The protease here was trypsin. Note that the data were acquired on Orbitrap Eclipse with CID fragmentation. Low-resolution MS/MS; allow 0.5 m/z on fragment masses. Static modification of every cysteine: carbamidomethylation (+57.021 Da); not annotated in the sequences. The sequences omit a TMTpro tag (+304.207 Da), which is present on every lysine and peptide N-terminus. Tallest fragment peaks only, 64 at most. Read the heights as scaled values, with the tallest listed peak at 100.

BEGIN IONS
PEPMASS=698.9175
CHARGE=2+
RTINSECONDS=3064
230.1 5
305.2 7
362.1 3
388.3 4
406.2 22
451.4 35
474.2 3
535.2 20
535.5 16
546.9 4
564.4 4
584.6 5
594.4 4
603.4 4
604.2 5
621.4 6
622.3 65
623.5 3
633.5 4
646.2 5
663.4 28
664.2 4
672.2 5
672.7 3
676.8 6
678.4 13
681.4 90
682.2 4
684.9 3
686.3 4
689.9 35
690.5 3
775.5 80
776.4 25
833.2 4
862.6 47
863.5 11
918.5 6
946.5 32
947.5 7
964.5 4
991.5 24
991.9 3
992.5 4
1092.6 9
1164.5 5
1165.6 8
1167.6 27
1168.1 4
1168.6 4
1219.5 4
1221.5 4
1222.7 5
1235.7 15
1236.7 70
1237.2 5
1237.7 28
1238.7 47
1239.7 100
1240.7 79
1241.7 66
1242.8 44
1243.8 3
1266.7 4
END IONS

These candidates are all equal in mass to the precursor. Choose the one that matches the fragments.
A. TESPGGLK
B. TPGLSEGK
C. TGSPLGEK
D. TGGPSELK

Chosen: A (TESPGGLK). The b and y ion matches total 13 for A, 4 for B, 4 for C and 6 for D.

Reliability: 99%
Interpreted peaks:
mz,ion
775.5,y5
622.3,b3
862.6,y6
451.4,y1
689.9,precursor-H2O²⁺
946.5,b7
991.5,y7
406.2,b1
535.2,b2
678.4,y4
863.5,y6 isotope
947.5,b7 isotope
918.5,a7
621.4,y3
604.2,b3-H2O
594.4,a3
564.4,y2
388.3,y5²⁺
603.4,y3-H2O
623.5,b3 isotope